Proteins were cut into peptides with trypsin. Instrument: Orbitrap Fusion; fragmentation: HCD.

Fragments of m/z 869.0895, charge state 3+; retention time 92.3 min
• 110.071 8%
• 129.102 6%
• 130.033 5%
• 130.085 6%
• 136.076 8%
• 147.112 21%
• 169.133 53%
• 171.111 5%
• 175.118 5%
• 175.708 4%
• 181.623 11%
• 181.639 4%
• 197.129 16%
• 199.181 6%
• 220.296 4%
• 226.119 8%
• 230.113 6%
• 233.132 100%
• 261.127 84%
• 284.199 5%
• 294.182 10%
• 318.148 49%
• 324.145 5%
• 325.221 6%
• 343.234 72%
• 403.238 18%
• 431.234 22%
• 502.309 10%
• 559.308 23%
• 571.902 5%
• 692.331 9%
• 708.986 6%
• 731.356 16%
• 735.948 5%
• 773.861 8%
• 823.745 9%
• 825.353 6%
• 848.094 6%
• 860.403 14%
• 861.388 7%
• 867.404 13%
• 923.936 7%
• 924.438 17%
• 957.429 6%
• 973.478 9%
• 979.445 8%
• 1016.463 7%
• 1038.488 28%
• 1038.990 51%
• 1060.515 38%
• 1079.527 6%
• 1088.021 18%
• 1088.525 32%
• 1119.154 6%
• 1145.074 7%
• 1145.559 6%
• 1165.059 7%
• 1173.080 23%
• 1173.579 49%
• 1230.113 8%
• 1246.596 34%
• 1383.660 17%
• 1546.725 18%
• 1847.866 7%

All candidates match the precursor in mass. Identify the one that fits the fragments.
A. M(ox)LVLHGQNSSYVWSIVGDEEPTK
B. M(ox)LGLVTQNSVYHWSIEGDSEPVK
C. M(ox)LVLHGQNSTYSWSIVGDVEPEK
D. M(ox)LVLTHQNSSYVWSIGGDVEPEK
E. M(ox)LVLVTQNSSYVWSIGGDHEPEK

B, namely M(ox)LGLVTQNSVYHWSIEGDSEPVK. The counts of b and y ions that match are 4 for A, 19 for B, 4 for C, 4 for D and 3 for E.

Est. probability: 0.99
Peak identities: a2 233.132 | b2 261.127 | y3 343.234 | y18++ isotope 1038.990 | y21++ isotope 1173.579 | b3 318.148 | y10 1060.515 | y11 1246.596 | y19++ isotope 1088.525 | y18++ 1038.488 | y5 559.308 | y21++ 1173.080 | b4 431.234 | y1 147.112 | y13 1546.725 | a4 403.238 | y19++ 1088.021 | y12 1383.660 | y7 731.356 | b2-CH4SO 197.129 | y8 860.403 | y12++ 692.331 | y9 973.478 | imm(Y) 136.076 | imm(H) 110.071 | y17-NH3++ 979.445 | y13++ 773.861 | y16++ 923.936 | y1-NH3 130.085 | y1-H2O 129.102 | internal TQ 230.113 | y3-H2O 325.221 | internal HW 324.145 | internal LGL 284.199